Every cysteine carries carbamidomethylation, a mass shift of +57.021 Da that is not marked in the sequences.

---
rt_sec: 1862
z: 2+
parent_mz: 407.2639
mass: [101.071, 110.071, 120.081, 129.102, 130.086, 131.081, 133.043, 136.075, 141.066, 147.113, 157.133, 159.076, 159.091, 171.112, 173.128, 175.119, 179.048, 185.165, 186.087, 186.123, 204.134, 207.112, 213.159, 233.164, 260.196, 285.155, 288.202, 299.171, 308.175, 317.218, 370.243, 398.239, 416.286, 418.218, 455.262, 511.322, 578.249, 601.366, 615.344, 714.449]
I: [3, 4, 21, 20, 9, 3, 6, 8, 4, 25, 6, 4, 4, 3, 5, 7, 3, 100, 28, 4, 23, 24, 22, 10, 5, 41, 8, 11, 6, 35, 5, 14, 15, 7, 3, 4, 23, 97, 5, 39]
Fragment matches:
147.113,y1+ +K
204.134,y2+ +G
317.218,y3+ +L
416.286,y4+ +V
601.366,y6+ +GQ
714.449,y7+ +L
213.159,b2+ +VL
398.239,b4+ +GQ
129.102,y1-H2O+
130.086,y1-NH3+
186.123,y2-H2O+
185.165,a2+
370.243,a4+
171.112,LG internal
186.087,GQ internal
285.155,GQV internal
299.171,LGQ internal
101.071,imm. Q
Match: VLGQVLGK
Match probability: 99%
Theoretical neutral mass: 812.5120 Da; Bond coverage: 6 of 7; Precursor neutral mass: 812.513 Da; Residues the ladder does not order: G3-Q4

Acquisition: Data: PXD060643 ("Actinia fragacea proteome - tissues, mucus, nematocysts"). The biological material was derived from Actinia fragacea. Recorded for this sample: material: nematocysts; extract: SDT buffer protein extract, trypsin digest. Cleavage enzyme: trypsin. Tandem mass spectra were obtained on Q Exactive HF.